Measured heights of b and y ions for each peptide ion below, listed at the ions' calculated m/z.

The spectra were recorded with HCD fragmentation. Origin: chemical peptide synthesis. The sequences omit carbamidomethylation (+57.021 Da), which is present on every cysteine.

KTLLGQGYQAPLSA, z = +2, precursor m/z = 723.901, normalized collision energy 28
177.0870 | 260 [y2]
290.1711 | 45 [y3]
343.2340 | 44 [b3]
387.2238 | 874 [y4]
456.3181 | 107 [b4]
458.2609 | 155 [y5]
495.2744 | 48 [b9^2]
530.7929 | 158 [b10^2]
579.3193 | 205 [b11^2]
586.3195 | 31 [y6]
635.8613 | 45 [b12^2]
641.3981 | 54 [b6]
679.3774 | 76 [b13^2]
698.4196 | 21 [b7]
861.4828 | 100 [b8]
989.5414 | 240 [b9]
1060.5786 | 1000 [b10]
1270.7155 | 92 [b12]

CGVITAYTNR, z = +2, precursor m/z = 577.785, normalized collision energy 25
175.1190 | 123 [y1]
218.0594 | 235 [b2]
317.1278 | 958 [b3]
390.2096 | 55 [y3]
430.2119 | 164 [b4]
553.2729 | 141 [y4]
624.3100 | 314 [y5]
725.3577 | 1000 [y6]
838.4418 | 697 [y7]
937.5101 | 35 [y8]
994.5316 | 49 [y9]

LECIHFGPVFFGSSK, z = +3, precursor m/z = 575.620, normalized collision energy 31
147.1128 | 133 [y1]
234.1448 | 208 [y2]
243.1339 | 471 [b2]
263.1370 | 17 [y5^2]
321.1768 | 105 [y3]
327.1574 | 34 [b5^2]
378.1983 | 444 [y4]
403.1646 | 120 [b3]
429.2024 | 71 [b7^2]
434.7318 | 87 [y8^2]
477.7287 | 27 [b8^2]
525.2667 | 568 [y5]
605.3062 | 606 [y11^2]
653.3076 | 152 [b5]
661.8482 | 76 [y12^2]
672.3351 | 649 [y6]
674.3314 | 27 [b11^2]
741.8635 | 1000 [y13^2]
771.4036 | 137 [y7]
800.3760 | 32 [b6]
806.3848 | 834 [y14^2]
857.3975 | 205 [b7]
868.4564 | 274 [y8]
925.4778 | 700 [y9]
1053.5186 | 127 [b9]
1072.5463 | 492 [y10]
1200.5870 | 27 [b10]
1209.6051 | 157 [y11]

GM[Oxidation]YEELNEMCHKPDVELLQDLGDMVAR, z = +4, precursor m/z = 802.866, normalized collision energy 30
175.1190 | 111 [y1]
205.0641 | 104 [b2]
246.1561 | 62 [y2]
345.2245 | 82 [y3]
368.1275 | 17 [b3]
381.2024 | 21 [y7^2]
476.2650 | 236 [y4]
502.7451 | 23 [y9^2]
591.2919 | 166 [y5]
600.3171 | 13 [y16^3]
648.3134 | 1000 [y6]
761.3975 | 258 [y7]
876.4244 | 407 [y8]
989.9026 | 99 [b16^2]
1004.4830 | 198 [y9]
1046.4447 | 146 [b17^2]
1102.9867 | 75 [b18^2]
1117.5670 | 25 [y10]
1224.5294 | 130 [b20^2]